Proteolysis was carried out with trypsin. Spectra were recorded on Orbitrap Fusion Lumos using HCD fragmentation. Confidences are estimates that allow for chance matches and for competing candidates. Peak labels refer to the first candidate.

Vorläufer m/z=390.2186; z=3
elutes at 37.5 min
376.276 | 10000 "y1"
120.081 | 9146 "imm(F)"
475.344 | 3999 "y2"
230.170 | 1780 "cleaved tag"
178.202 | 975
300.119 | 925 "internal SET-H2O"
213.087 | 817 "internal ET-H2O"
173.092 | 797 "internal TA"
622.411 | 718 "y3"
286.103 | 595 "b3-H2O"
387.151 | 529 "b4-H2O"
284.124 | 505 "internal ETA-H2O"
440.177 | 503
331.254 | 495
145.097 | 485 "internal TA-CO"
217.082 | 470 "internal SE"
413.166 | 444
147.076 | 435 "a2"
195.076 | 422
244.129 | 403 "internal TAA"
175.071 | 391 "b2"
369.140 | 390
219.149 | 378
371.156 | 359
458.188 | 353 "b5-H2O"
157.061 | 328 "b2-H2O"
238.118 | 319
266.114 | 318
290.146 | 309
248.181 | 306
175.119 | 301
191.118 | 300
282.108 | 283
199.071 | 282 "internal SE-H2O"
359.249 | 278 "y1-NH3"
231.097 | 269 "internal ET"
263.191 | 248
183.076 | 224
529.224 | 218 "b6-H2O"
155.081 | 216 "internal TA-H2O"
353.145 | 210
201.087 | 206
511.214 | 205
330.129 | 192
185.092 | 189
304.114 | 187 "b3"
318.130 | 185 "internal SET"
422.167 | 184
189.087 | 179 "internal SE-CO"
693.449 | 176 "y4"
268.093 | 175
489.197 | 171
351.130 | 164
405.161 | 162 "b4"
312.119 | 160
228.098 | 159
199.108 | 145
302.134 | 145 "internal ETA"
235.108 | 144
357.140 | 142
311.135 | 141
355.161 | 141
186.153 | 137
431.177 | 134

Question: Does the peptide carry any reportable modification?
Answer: Yes - a TMT 6/10/11-plex tag on K9.

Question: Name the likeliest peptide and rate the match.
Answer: SSETAAFVK(tmt)
How sure: 0.99

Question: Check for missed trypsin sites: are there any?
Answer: It has none.

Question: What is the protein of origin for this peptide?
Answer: Retinoid-inducible serine carboxypeptidase (Scpep1, Q920A5), residues 408 to 416.

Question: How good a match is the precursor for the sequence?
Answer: The calculated m/z comes out at 390.2186, for an error of +0.1 ppm.

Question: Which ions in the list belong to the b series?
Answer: b2, b3 and b4.